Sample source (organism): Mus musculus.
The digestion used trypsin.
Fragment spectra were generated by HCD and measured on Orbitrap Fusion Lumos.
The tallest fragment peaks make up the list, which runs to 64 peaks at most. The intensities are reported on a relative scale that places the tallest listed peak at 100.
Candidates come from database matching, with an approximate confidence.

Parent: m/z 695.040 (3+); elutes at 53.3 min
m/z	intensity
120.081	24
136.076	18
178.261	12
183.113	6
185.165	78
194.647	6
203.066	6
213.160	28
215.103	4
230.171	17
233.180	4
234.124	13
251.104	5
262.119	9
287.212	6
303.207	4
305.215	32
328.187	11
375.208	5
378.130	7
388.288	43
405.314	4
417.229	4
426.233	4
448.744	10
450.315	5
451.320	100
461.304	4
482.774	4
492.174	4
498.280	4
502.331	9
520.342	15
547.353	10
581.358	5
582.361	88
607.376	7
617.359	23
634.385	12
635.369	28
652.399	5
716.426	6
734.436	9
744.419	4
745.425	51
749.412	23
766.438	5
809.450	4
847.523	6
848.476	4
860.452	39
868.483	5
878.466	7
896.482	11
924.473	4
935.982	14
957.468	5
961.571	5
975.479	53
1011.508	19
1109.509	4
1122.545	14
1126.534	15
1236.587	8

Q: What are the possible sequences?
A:
- LVDSK(tmtpro)NFDDYMK(tmtpro) - high, 99%

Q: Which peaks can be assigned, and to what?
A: 120.081 = immonium F, 136.076 = immonium Y, 185.165 = a(2), 203.066 = internal-DS, 213.160 = b(2), 215.103 = internal-VD, 234.124 = internal-NF-CO, 262.119 = internal-NF, 305.215 = whole tag, 328.187 = b(3), 378.130 = internal-FDD, 451.320 = y(1), 492.174 = internal-NFDD, 502.331 = internal-SK(tmtpro)-H2O, 520.342 = internal-SK(tmtpro), 547.353 = internal-K(tmtpro)N, 582.361 = y(2), 617.359 = internal-DSK(tmtpro)-H2O, 634.385 = internal-SK(tmtpro)N, 635.369 = internal-DSK(tmtpro), 734.436 = internal-VDSK(tmtpro), 745.425 = y(3), 749.412 = internal-DSK(tmtpro)N, 809.450 = internal-K(tmtpro)NFD, 847.523 = b(5), 860.452 = y(4), 878.466 = y(9) 2+, 935.982 = y(10) 2+, 957.468 = y(5)-H2O, 961.571 = b(6), 975.479 = y(5), 1122.545 = y(6), 1236.587 = y(7)

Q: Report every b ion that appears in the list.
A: b2, b3, b5 and b6.

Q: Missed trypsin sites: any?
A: 1 left uncut: after K5.

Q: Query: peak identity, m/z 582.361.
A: m/z: 582.361 | Ion: y(2) | Description: the last 2 residues (MK), charge 1+